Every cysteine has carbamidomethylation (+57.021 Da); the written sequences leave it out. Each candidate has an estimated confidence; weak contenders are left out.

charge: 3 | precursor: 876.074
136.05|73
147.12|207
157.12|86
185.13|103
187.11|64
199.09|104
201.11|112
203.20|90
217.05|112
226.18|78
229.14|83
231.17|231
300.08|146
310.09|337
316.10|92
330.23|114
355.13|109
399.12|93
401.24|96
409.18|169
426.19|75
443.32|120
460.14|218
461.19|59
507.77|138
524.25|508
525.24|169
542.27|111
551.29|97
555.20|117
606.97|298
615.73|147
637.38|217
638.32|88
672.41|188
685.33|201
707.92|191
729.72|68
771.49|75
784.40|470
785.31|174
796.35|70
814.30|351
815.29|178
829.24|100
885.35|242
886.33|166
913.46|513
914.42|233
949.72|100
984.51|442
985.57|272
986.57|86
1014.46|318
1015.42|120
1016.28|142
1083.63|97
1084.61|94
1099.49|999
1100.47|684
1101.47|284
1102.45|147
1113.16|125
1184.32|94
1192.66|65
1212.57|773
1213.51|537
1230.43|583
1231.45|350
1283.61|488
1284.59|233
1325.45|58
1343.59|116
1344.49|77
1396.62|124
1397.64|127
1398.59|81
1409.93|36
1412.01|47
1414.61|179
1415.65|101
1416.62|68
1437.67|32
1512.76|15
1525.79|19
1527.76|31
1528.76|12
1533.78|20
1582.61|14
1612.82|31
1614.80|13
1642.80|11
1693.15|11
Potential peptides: {"TENDPQEAESELALDAEFLDVYK": "secure"}
Modifications: none
Chemical formula: C114H172N26O45
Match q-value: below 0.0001
Protein's organism: Mus musculus
Measured neutral mass: 2625.200 Da
Residues the ladder does not order: T1-E2, N3-D4, P5-Q6
Peak identities: 1099.49 (y9) | 1212.57 (y10) | 1100.47 (y9 isotope) | 1230.43 (b11) | 1213.51 (y10 isotope) | 913.46 (y7) | 524.25 (y4) | 1283.61 (y11) | 784.40 (y6) | 984.51 (y8) | 814.30 (b7) | 1231.45 (b11 isotope) | 310.09 (y2) | 1014.46 (b9) | 606.97 (y10^2 or b11-H2O^2) | 985.57 (y8 isotope) | 885.35 (b8) | 914.42 (y7 isotope) | 1284.59 (y11 isotope) | 231.17 (b2) | 460.14 (b4) | 637.38 (y5) | 147.12 (y1) | 685.33 (b6) | 707.92 (b13^2) | 672.41 (b12^2) | 1414.61 (b13) | 815.29 (b7 isotope) | 785.31 (y6 isotope) | 525.24 (y4 isotope) | 409.18 (y3) | 886.33 (b8 isotope) | 615.73 (b11^2) | 507.77 (b9^2) | 1396.62 (y12) | 1015.42 (b9 isotope) | 1343.59 (b12) | 1415.65 (b13 isotope) | 551.29 (b10^2) | 638.32 (y5 isotope) | 1344.49 (b12 isotope) | 136.05 (imm(Y)) | 796.35 (b7-H2O) | 461.19 (b4 isotope) | 1325.45 (b12-H2O) | 1612.82 (y14) | 1527.76 (b14) | 1525.79 (y13) | 1528.76 (b14 isotope) | 1642.80 (b15)

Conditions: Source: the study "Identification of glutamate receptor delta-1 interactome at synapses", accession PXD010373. The analysed material came from Mus musculus. Experimental condition: strain: Swiss; material: brain synaptic membrane fraction; time: postnatal day 15; extract: immunoprecipitation, on-bead tryptic digest. The protein sample was treated with trypsin for digestion. Fragmentation: HCD; instrument: Orbitrap Fusion Lumos. MS2 resolution: low (0.5 m/z tolerance).